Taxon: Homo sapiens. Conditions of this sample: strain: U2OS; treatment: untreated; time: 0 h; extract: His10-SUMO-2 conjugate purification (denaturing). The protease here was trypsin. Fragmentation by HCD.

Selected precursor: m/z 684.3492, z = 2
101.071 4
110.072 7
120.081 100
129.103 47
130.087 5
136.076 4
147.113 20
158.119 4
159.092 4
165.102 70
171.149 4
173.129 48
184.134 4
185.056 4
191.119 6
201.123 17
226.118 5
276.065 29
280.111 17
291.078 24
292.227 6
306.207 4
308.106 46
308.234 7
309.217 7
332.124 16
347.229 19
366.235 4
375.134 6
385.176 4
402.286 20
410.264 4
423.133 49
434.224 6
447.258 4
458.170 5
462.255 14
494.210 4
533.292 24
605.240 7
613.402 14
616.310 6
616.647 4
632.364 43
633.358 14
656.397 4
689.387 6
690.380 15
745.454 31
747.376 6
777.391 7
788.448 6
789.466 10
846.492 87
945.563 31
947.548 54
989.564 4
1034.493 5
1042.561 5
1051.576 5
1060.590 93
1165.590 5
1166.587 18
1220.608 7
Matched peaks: 147.113 [y1] | 347.229 [y3] | 462.255 [y4] | 533.292 [y5] | 632.364 [y6] | 745.454 [y7] | 846.492 [y8] | 945.563 [y9] | 1060.590 [y10] | 1220.608 [y11] | 308.106 [b2] | 423.133 [b3] | 129.103 [y1-H2O] | 130.087 [y1-NH3] | 605.240 [b5-H2O] | 280.111 [a2] | 173.129 [internal VT-CO] | 201.123 [internal VT] | 276.065 [internal C(+57.02)D] | 375.134 [internal C(+57.02)DV] | 120.081 [Imm-F]
Rank 1: FC(+57.02)DVTIVADSLK
P(correct): 0.99
PTMs: carbamidomethylation on C2
Intensity explained: 64%
Organism: Homo sapiens
Observed mass: 1366.684 Da